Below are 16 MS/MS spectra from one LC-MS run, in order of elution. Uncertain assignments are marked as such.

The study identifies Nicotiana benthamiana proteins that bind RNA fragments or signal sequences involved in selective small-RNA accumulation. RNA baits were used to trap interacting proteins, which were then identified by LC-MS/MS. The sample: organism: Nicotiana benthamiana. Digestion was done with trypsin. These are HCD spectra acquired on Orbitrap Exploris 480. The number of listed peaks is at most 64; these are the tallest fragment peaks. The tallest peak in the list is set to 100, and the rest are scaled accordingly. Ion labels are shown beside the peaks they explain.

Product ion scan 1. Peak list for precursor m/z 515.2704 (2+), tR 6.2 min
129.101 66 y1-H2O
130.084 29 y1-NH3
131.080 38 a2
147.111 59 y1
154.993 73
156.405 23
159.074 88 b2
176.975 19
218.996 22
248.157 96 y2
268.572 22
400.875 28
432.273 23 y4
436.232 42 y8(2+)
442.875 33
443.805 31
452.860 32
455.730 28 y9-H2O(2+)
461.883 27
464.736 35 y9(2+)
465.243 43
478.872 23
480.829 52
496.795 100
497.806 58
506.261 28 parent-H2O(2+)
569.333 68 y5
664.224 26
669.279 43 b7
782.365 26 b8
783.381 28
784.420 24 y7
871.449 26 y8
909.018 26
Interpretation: TGSSQHAITK, confident
Mass error: +1.1 ppm; Matched intensity: 52%; Neutral mass: 1028.526 Da; Order taken from the database: S4-Q5

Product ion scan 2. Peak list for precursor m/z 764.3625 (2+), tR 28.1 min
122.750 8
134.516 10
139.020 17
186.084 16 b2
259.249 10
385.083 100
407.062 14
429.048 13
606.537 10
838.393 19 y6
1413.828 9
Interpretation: ANFNDKYEENRK, possible
Neutral mass: 1526.710 Da

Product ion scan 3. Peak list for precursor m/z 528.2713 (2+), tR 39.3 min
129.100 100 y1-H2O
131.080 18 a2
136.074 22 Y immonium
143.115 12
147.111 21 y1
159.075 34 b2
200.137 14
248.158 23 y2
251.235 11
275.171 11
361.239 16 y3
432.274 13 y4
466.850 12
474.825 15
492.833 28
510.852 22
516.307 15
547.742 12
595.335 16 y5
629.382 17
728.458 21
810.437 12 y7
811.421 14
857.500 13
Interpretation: TGSSQYAITK, confident
Mass error: -1.4 ppm; Matched intensity: 56%; Neutral mass: 1054.528 Da; Order taken from the database: T1-G2, S4-Q5

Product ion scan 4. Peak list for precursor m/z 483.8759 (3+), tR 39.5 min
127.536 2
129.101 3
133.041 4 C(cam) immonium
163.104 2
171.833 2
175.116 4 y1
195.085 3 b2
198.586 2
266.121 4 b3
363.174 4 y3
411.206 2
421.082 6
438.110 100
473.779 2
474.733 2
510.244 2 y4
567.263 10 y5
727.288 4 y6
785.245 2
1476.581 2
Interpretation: GHAAGQGGSC(cam)GFGMR, confident
Mass error: +1.5 ppm; Matched intensity: 22%; Neutral mass: 1448.606 Da; Order taken from the database: G1-H2, A4-S9, G13-M14

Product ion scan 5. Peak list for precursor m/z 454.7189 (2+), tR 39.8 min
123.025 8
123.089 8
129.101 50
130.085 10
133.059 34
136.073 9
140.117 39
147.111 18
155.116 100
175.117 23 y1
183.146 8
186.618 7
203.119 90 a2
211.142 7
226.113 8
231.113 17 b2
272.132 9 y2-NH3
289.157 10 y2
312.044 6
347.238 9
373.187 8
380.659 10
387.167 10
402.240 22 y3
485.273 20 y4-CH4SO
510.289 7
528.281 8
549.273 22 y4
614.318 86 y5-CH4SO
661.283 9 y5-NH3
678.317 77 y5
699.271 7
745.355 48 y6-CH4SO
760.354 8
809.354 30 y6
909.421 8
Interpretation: VMEM(ox)LNR, confident
Mass error: -2.5 ppm; Matched intensity: 54%; Neutral mass: 907.423 Da; Order taken from the database: none

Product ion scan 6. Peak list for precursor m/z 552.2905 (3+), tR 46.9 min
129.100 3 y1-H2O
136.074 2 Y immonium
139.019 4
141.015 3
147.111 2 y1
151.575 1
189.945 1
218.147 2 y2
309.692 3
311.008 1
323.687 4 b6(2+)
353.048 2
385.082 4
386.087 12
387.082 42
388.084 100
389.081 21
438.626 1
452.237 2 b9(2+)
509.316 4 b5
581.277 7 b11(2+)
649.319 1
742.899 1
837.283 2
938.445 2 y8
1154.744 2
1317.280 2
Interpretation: IRPAAHAADEEYIAK, probable
Mass error: +1.3 ppm; Matched intensity: 12%; Neutral mass: 1653.850 Da; Order taken from the database: I1-A5, A8-D9, Y12-I13

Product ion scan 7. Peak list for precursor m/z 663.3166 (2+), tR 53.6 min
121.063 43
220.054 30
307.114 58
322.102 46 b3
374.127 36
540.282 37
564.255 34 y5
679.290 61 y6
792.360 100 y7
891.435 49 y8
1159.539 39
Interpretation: SSM(ox)LVLDSSNEK, probable
Mass error: +0.5 ppm; Matched intensity: 54%; Neutral mass: 1324.619 Da; Order taken from the database: S1-M3, S8-K12

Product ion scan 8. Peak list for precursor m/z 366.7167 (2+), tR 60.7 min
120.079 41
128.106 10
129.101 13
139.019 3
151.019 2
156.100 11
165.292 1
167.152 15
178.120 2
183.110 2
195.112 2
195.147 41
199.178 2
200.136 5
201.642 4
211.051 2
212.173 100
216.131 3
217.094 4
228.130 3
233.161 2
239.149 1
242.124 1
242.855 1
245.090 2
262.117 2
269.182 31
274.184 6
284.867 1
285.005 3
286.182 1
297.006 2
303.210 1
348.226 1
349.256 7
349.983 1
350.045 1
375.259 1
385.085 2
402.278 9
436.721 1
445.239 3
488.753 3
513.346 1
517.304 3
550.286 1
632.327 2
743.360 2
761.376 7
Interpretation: not identified
Neutral mass: 731.419 Da

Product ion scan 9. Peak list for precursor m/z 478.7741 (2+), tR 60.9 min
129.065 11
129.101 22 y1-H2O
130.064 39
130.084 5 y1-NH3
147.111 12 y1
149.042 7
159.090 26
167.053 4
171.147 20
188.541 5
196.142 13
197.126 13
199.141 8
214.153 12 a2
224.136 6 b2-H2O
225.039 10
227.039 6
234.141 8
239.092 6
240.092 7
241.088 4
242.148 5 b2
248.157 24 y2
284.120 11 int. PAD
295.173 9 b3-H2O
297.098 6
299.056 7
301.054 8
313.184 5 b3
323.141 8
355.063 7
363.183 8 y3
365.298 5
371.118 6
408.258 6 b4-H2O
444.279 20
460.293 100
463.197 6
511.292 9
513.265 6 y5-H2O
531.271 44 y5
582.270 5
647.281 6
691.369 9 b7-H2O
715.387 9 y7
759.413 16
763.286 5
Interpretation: QLALPADTK, confident
Mass error: -0.2 ppm; Matched intensity: 33%; Neutral mass: 955.534 Da; Order taken from the database: Q1-L2, P5-A6

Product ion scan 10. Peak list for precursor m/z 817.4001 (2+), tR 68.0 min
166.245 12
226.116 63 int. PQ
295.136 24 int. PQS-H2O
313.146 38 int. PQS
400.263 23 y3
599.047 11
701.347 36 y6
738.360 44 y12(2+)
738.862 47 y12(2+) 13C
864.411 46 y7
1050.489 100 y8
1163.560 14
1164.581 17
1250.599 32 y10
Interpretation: SAPQSIWYGEDRPK, probable
Mass error: -2.4 ppm; Matched intensity: 89%; Neutral mass: 1632.786 Da; Order taken from the database: S1-A2, P3-Q4, S5-I6, G9-D11, R12-K14

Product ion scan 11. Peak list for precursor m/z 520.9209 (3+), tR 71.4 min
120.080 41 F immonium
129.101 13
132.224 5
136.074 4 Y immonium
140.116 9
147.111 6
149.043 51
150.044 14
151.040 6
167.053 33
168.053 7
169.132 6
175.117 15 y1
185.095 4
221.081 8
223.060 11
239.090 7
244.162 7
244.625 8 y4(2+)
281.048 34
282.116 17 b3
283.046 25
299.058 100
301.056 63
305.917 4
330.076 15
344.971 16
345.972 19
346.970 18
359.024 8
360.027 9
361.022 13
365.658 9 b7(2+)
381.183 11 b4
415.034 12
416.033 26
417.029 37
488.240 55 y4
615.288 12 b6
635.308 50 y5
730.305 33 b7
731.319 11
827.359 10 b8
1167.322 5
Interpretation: SGHVYADPVFPSER, confident
Mass error: +2.6 ppm; Matched intensity: 30%; Neutral mass: 1559.741 Da; Order taken from the database: S1-H3, Y5-A6, P11-E13

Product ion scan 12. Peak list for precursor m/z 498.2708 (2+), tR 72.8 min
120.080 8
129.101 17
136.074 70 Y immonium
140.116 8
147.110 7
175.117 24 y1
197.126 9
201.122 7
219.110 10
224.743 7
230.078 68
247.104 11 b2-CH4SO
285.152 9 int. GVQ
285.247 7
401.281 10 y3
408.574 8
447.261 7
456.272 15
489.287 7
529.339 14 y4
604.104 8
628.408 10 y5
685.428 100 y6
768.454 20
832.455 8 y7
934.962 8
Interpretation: YM(ox)GVQILR, confident
Mass error: +0.1 ppm; Matched intensity: 54%; Neutral mass: 994.527 Da; Order taken from the database: none

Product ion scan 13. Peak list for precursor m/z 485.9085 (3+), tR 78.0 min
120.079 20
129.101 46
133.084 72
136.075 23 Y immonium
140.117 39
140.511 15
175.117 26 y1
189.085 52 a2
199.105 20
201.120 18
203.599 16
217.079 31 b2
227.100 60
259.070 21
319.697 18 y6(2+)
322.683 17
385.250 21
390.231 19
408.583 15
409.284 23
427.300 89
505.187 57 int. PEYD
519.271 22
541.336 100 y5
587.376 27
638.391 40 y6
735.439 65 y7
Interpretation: SEPEYDPPPVGLR, probable
Mass error: -0.3 ppm; Matched intensity: 42%; Neutral mass: 1454.704 Da; Order taken from the database: S1-E2, P3-D6, P9-L12

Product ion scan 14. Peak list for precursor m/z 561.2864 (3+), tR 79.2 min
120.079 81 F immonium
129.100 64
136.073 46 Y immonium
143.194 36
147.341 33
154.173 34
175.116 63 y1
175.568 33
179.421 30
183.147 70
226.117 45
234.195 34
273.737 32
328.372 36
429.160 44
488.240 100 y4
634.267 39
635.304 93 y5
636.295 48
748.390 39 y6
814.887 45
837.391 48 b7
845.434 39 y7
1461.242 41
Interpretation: KETVYSEPLFPSER, probable
Mass error: +0.9 ppm; Matched intensity: 43%; Neutral mass: 1680.837 Da; Order taken from the database: K1-E7, P11-E13

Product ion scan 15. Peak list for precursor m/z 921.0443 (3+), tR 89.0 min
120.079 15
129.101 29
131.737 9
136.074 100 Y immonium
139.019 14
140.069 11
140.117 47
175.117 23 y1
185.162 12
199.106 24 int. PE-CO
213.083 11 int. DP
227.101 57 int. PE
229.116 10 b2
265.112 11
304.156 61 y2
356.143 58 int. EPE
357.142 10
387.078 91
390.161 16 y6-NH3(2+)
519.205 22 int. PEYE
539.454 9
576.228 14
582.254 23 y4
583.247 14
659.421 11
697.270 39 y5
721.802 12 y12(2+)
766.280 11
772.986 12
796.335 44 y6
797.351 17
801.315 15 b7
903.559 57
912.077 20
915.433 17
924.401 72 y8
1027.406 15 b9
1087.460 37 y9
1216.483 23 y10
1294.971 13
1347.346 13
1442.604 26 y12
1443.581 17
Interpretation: LDLDDNDPEYEPEEYGAVDYDER, confident
Mass error: -3.2 ppm; Matched intensity: 59%; Neutral mass: 2760.111 Da; Order taken from the database: L1-D2, L3-D7, P8-E9, Y10-E11, P12-E13, G16-A17, Y20-D21

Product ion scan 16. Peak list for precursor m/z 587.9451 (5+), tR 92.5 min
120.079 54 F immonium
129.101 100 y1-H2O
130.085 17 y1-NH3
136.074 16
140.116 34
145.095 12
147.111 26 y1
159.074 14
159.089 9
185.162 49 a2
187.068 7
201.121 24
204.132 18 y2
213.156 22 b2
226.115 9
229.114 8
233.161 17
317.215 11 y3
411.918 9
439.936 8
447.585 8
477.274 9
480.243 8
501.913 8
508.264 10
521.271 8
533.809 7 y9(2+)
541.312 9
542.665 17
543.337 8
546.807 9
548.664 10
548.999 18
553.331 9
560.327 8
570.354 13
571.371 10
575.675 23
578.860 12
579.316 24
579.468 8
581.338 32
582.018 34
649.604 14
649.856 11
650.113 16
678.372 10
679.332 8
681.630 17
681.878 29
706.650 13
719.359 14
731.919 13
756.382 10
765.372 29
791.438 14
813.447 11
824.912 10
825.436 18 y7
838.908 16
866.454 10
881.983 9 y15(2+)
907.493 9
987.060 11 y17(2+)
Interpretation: IVKPQHFLPIHGELLFLKEHELLGK, probable
Mass error: +1.5 ppm; Matched intensity: 32%; Neutral mass: 2934.689 Da; Order taken from the database: I1-V2, K3-L8, P9-I10, H11-F16, L17-K18, E19-L22